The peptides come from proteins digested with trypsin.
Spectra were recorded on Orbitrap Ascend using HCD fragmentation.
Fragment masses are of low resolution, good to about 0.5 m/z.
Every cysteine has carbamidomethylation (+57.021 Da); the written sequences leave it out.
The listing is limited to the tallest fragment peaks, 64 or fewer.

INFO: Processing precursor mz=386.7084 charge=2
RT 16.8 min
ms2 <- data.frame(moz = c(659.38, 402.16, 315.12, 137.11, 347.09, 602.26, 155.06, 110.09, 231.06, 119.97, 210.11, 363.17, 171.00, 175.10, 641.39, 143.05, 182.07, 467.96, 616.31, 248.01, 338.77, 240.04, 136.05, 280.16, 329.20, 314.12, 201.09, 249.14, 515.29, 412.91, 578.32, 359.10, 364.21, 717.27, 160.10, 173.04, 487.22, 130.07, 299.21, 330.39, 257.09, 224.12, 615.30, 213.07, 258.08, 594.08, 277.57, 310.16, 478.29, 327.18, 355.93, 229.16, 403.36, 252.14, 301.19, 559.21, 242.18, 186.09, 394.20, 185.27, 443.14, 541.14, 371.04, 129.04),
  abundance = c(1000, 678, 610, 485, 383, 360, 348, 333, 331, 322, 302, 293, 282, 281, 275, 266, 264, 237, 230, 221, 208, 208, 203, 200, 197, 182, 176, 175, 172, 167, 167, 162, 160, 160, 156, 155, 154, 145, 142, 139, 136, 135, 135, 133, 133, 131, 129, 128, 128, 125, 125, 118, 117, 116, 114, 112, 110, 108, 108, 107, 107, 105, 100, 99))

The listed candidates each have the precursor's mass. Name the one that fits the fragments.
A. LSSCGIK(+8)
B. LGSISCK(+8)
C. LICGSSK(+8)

Best fit: B
Ion types: b and y; matched: 4 for A, 11 for B and 5 for C.

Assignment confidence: 99%
Peaks accounted for: 137.11 [y(1)-H2O]; 143.05 [a(2)]; 155.06 [y(1)]; 171.00 [b(2)]; 240.04 [b(3)-H2O]; 315.12 [y(2)]; 402.16 [y(3)]; 403.36 [y(3) isotope]; 515.29 [y(4)]; 602.26 [y(5)]; 659.38 [y(6)]